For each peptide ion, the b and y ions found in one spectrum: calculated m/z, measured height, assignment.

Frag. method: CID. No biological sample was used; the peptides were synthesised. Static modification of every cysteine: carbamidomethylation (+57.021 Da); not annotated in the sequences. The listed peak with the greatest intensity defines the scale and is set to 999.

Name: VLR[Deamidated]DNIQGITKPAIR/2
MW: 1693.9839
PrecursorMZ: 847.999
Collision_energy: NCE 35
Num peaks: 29
288.20 20 y2
359.24 20 y3
370.24 30 b3
428.27 10 y8^2
456.29 999 y4
485.27 30 b4
492.30 20 y9^2
548.85 10 y10^2
556.31 20 b10^2
584.39 230 y5
599.31 20 b5
605.87 320 y11^2
663.38 659 y12^2
685.44 629 y6
712.40 90 b6
741.92 260 y13^2
798.52 210 y7
840.46 589 b7
855.54 490 y8
897.48 20 b8
983.60 639 y9
1010.56 110 b9
1096.68 130 y10
1111.61 60 b10
1210.73 270 y11
1239.71 70 b11
1325.75 470 y12
1482.84 20 y13
1520.88 60 b14

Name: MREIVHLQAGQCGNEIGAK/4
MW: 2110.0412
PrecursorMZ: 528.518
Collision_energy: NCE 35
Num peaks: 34
218.15 20 y2
275.17 160 y3
316.17 30 y6^2
344.68 50 y7^2
379.21 30 b10^3
388.26 180 y4
417.19 20 b3
421.89 490 b11^3
424.70 270 y8^2
475.24 400 b12^3
488.73 60 y9^2
494.24 80 b13^3
494.91 90 y14^3
504.28 60 b8^2
517.30 320 y5
532.26 10 b14^3
539.79 70 b9^2
568.31 280 b10^2
575.27 480 b15^3
612.97 110 b16^3
616.79 10 y12^2
629.34 10 b5
631.34 310 y6
632.33 999 b11^2
655.65 110 b18^3
673.33 10 y13^2
688.36 430 y7
712.35 170 b12^2
740.86 110 b13^2
741.86 20 y14^2
797.88 50 b14^2
848.39 140 y8
862.40 130 b15^2
947.46 10 b17^2

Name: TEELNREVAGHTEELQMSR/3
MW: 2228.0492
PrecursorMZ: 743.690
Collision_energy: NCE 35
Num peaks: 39
231.10 20 b2
360.14 60 b3
372.19 10 b6^2
393.19 100 y3
436.71 40 b7^2
446.71 20 y7^2
473.22 20 b4
486.24 20 b8^2
497.24 20 y8^2
521.25 200 y4
565.77 200 y9^2
594.28 100 y10^2
618.80 430 b11^2
629.80 130 y11^2
634.33 350 y5
669.33 410 b12^2
679.33 120 y12^2
733.85 270 b13^2
763.38 360 y6
798.37 390 b14^2
821.90 50 y14^2
854.91 230 b15^2
872.41 160 b7
878.92 120 y15^2
892.42 679 y7
918.94 220 b16^2
935.47 150 y16^2
971.48 270 b8
984.46 90 b17^2
993.47 999 y8
999.99 240 y17^2
1027.98 80 b18^2
1042.52 400 b9
1099.54 559 b10
1130.53 40 y9
1187.55 80 y10
1236.60 60 b11
1258.58 70 y11
1357.65 30 y12

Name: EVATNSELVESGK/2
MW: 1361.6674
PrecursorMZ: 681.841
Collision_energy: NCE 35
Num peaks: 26
204.13 30 y2
229.12 90 b2
291.17 380 y3
300.16 70 b3
401.20 50 b4
420.21 999 y4
424.72 10 y8^2
481.74 20 y9^2
515.25 60 b5
519.28 440 y5
532.27 260 y10^2
567.79 519 y11^2
602.28 90 b6
617.32 80 y12^2
632.36 460 y6
731.32 30 b7
761.40 310 y7
844.40 90 b8
848.44 749 y8
943.47 250 b9
962.48 849 y9
1063.53 440 y10
1072.52 130 b10
1134.56 699 y11
1159.55 60 b11
1216.57 10 b12

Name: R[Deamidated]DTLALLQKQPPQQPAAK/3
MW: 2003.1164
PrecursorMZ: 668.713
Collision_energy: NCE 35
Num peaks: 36
244.13 10 b4^2
257.65 20 y5^2
273.12 30 b2
370.21 110 y7^2
374.17 30 b3
386.24 100 y4
418.73 969 y8^2
456.76 20 b8^2
482.76 40 y9^2
514.30 40 y5
520.81 190 b9^2
546.81 80 y10^2
558.29 50 b5
584.84 230 b10^2
610.84 140 y11^2
633.36 100 b11^2
642.36 140 y6
681.89 40 b12^2
723.92 290 y13^2
739.41 260 y7
745.92 60 b13^2
759.44 420 y14^2
784.46 40 b7
809.95 190 b14^2
815.99 140 y15^2
836.46 999 y8
858.48 70 b15^2
866.51 250 y16^2
893.99 40 b16^2
912.51 50 b8
924.02 110 y17^2
929.51 70 b17^2
964.52 50 y9
1040.61 40 b9
1092.62 20 y10
1168.67 50 b10

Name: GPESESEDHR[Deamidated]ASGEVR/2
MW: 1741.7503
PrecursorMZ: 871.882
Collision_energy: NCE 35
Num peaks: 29
274.19 120 y2
284.12 10 b3
371.16 10 b4
460.25 60 y4
500.20 50 b5
547.28 250 y5
587.23 10 b6
618.32 999 y6
622.29 20 y11^2
670.77 10 b13^2
686.81 20 y12^2
716.27 20 b7
730.32 100 y13^2
775.41 110 y7
784.83 20 b15^2
794.85 30 y14^2
831.30 250 b8
843.37 60 y15^2
912.46 220 y8
968.36 220 b9
1027.49 90 y9
1125.44 70 b10
1156.53 50 y10
1196.48 60 b11
1243.57 120 y11
1283.51 40 b12
1372.61 20 y12
1469.58 70 b14
1568.65 50 b15

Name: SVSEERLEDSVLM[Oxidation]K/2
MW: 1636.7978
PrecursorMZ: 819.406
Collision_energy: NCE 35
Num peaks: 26
294.15 60 y2
407.23 60 y3
506.30 20 y4
553.80 10 y9^2
593.33 450 y5
616.29 20 b11^2
618.32 60 y10^2
672.84 30 b12^2
682.84 20 y11^2
688.33 50 b6
708.36 70 y6
726.36 50 y12^2
746.35 20 b13^2
775.89 30 y13^2
801.41 160 b7
837.40 10 y7
930.45 120 b8
950.49 20 y8
1045.48 999 b9
1106.59 30 y9
1132.51 40 b10
1231.58 210 b11
1235.63 10 y10
1344.66 280 b12
1451.70 10 y12
1491.70 80 b13